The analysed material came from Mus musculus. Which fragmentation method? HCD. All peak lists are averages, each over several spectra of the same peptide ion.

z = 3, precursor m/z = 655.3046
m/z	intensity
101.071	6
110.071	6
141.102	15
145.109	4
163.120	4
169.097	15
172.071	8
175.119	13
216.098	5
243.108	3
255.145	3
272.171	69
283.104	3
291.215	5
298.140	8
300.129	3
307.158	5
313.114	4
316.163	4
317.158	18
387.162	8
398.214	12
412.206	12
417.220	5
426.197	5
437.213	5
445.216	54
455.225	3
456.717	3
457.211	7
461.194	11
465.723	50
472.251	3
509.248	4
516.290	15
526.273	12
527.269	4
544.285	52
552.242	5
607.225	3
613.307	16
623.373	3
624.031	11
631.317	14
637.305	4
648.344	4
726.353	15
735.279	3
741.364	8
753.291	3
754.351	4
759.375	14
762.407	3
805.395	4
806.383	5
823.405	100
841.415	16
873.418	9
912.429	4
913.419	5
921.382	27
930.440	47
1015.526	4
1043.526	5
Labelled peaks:
- 101.071: immonium Q
- 141.102: int(PA-28)
- 145.109: whole tag
- 169.097: int(PA)
- 172.071: int(NG)
- 175.119: y1
- 216.098: int(SQ)
- 243.108: int(QN)
- 255.145: y2-17
- 272.171: y2
- 298.140: int(PAE)
- 300.129: int(QNG)
- 317.158: b2
- 387.162: int(SQNG)
- 398.214: y4-98
- 412.206: y8-98^2
- 417.220: a3
- 426.197: int(PAEQ)
- 445.216: b3
- 461.194: y8^2
- 516.290: a4
- 526.273: b4-18
- 527.269: b4-18 13C
- 544.285: b4
- 607.225: y5-17
- 613.307: b5-18
- 631.317: b5
- 726.353: y7-98
- 735.279: y6-18
- 741.364: b6-18
- 753.291: y6
- 759.375: b6
- 823.405: y8-98
- 873.418: b7
- 912.429: b8-18
- 913.419: b8-17
- 921.382: y8
- 930.440: b8
- 1015.526: a9
- 1043.526: b9
ID: [iTRAQ4plex]-GDQVSQNGLPAEQGS[Phospho]PR [near certain, 99%]
PTMs: an iTRAQ 4-plex tag on the N-terminus and phosphorylation on S15 | Elemental formula: C74[13C]3H127N25[15N]O32P | Bonds covered: 11 of 16 | From protein: Spectrin beta chain, non-erythrocytic 1 (Sptbn1, Q62261) | Species: Mus musculus | Order not fixed by the main ion series: G1-D2, P10-A11, E12-S15